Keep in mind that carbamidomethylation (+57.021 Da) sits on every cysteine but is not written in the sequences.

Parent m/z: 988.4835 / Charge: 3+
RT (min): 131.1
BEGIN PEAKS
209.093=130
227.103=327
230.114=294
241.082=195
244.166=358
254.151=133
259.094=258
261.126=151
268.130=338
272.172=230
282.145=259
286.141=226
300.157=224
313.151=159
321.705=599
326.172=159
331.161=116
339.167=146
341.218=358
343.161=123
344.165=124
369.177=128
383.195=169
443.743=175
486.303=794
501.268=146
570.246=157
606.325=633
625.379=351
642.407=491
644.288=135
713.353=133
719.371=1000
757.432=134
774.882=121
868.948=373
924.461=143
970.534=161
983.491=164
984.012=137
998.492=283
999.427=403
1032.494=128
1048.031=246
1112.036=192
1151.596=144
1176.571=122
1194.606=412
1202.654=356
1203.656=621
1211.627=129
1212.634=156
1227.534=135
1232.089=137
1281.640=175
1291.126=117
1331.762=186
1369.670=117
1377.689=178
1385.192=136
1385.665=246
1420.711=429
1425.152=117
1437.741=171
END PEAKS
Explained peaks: 486.303 = y4, 642.407 = y5, 321.705 = y5²⁺, 757.432 = y6, 443.743 = y7²⁺, 1211.627 = y10, 606.325 = y10²⁺, 1437.741 = y12, 719.371 = y12²⁺, 868.948 = y15²⁺, 1112.036 = y19²⁺, 1176.571 = y20²⁺, 1291.126 = y22²⁺, 282.145 = b3, 383.195 = b4, 999.427 = b9, 1227.534 = b11, 625.379 = y5-NH3, 998.492 = y8-NH3, 1194.606 = y10-NH3, 1420.711 = y12-NH3, 774.882 = y13-H2O²⁺, 924.461 = y16-H2O²⁺, 1232.089 = y21-NH3²⁺, 1425.152 = y25-NH3²⁺, 254.151 = a3, 209.093 = internal-EP-H2O, 227.103 = internal-EP, 230.114 = internal-TQ, 241.082 = internal-EE-H2O, 259.094 = internal-EE, 268.130 = internal-PST-H2O, 286.141 = internal-PST, 300.157 = internal-EGL, 313.151 = internal-TTQ-H2O, 326.172 = internal-EPV, 331.161 = internal-TTQ, 644.288 = internal-PSTTQE, 1212.634 = y10 iso1
Possible identities: {"PPSTTQEEEVEGLEPEPVEEDRPLTR": 0.90}
Modifications: none; Monoisotopic mass: 2962.4044 Da; Error: +8.2 ppm; Explained intensity: 68%; Cleavages seen: 12 of 25; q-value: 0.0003; Protein match: Outer dynein arm protein 1 (ODA1, A8JF70); Position in protein: 488-513; Taxon: Chlamydomonas reinhardtii; Termini: one end was not made by the enzyme; Stretches of unproven order: P1-S3, T5-Q6, V10-E11, G12-E14, P15-E16, P17-E19, P23-R26

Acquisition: Taxonomy: Chlamydomonas reinhardtii. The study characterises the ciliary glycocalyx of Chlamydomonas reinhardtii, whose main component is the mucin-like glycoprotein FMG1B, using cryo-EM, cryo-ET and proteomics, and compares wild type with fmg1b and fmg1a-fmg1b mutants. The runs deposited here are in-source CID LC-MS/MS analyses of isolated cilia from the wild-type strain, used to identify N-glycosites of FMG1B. Experimental condition: strain: M32; genotype: wild type; material: isolated cilia. Proteolytic enzyme: trypsin. Measured on Q Exactive HF (HCD).